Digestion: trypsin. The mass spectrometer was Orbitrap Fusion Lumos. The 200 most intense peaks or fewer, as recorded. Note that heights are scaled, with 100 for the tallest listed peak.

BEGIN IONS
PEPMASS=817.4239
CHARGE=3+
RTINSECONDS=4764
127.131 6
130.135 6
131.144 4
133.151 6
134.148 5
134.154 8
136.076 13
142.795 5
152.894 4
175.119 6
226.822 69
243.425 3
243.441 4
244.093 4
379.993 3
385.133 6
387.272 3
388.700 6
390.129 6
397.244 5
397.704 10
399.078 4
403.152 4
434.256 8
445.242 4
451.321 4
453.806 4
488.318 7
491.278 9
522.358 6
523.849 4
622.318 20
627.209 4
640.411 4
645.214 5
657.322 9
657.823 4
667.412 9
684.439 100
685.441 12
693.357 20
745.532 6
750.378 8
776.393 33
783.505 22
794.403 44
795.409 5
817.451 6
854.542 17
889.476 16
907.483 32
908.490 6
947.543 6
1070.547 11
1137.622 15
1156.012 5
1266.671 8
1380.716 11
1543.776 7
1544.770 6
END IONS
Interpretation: [TMTpro]-EGMATIYNEN[Ammonia-loss]GEAVPVTVLR 70%
Observed mass: 2449.250 Da
Peak labels:
* 684.439 = y6
* 794.403 = b5
* 776.393 = b5-H2O
* 907.483 = b6
* 783.505 = y7
* 693.357 = b4
* 622.318 = b3
* 854.542 = y8
* 889.476 = b6-H2O
* 1137.622 = y11
* 136.076 = Imm-Y
* 685.441 = y6 isotope
* 1380.716 = y13
* 1070.547 = b7
* 491.278 = b2
* 667.412 = y6-NH3
* 434.256 = b1
* 1266.671 = y12
* 134.154 = reporter ion
* 488.318 = y4
* 1543.776 = y14
* 133.151 = reporter ion
* 908.490 = b6 isotope
* 175.119 = y1
* 1544.770 = y14 isotope
* 130.135 = reporter ion
* 127.131 = reporter ion
* 134.148 = reporter ion
* 397.244 = int(VPVT)
* 795.409 = b5 isotope
* 244.093 = int(NE)
* 131.144 = reporter ion
* 387.272 = y3